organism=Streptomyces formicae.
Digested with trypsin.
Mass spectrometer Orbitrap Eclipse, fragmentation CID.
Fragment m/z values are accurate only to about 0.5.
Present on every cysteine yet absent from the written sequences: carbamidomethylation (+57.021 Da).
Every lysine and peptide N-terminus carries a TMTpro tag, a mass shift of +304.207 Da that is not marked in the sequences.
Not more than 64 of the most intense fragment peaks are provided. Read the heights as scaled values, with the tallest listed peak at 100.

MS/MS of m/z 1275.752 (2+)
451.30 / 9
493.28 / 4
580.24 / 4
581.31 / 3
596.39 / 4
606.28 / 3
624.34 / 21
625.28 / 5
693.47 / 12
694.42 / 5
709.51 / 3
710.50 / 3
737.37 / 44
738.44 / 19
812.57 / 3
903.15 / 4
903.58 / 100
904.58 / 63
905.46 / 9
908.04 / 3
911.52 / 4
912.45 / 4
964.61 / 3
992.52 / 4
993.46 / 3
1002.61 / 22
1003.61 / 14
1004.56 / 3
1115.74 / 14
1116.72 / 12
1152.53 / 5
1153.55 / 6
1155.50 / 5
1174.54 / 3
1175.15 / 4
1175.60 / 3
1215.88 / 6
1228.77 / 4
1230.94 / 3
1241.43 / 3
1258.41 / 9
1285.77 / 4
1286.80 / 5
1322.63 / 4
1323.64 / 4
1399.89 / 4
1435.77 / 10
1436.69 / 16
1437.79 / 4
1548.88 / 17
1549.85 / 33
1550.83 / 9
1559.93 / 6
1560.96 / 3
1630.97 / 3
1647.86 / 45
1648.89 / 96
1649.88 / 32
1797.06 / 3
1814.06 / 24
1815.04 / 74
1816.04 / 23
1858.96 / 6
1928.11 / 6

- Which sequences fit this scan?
  STMLPGTCLGLLVPILEK [0.99]

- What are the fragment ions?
  451.30 is y1+, 580.24 is y2+, 693.47 is y3+, 903.58 is y5+, 1002.61 is y6+, 1115.74 is y7+, 1228.77 is y8+, 1285.77 is y9+, 1814.06 is y14+, 493.28 is b2+, 624.34 is b3+, 737.37 is b4+, 992.52 is b7+, 1152.53 is b8+, 1322.63 is b10+, 1435.77 is b11+, 1548.88 is b12+, 1647.86 is b13+, 1797.06 is y14-NH3+, 606.28 is b3-H2O+, 596.39 is a3+, 709.51 is a4+, 625.28 is b3+ isotope, 694.42 is y3+ isotope, 738.44 is b4+ isotope, 904.58 is y5+ isotope, 993.46 is b7+ isotope, 1003.61 is y6+ isotope, 1116.72 is y7+ isotope, 1323.64 is b10+ isotope

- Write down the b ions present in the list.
  b2, b3, b4, b7, b8, b10, b11, b12 and b13.